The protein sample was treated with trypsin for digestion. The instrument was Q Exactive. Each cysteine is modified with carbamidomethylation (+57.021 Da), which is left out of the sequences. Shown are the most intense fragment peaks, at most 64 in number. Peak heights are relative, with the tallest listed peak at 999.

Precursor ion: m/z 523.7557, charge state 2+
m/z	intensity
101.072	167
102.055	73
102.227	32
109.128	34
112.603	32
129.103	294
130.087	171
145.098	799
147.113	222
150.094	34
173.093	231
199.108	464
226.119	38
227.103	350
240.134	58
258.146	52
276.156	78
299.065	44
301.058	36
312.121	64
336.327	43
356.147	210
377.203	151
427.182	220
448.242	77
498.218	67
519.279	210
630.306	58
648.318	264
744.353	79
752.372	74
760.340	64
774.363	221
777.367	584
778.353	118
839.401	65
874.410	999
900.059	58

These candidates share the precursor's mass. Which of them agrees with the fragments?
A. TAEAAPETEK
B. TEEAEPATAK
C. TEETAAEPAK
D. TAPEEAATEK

The answer is D, TAPEEAATEK. For the b and y ions, the match counts are 5 for A, 1 for B, 2 for C and 9 for D.

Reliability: 99%
Interpreted peaks:
102.06	immonium E
129.10	y1-H2O
130.09	y1-NH3
145.10	a2
147.11	y1
173.09	b2
199.11	int. PE-CO
227.10	int. PE
258.15	y2-H2O
276.16	y2
356.15	int. PEE
377.20	y3
427.18	int. APEE
448.24	y4
498.22	int. PEEAA
519.28	y5
630.31	y6-H2O
648.32	y6
760.34	y7-NH3
777.37	y7
874.41	y8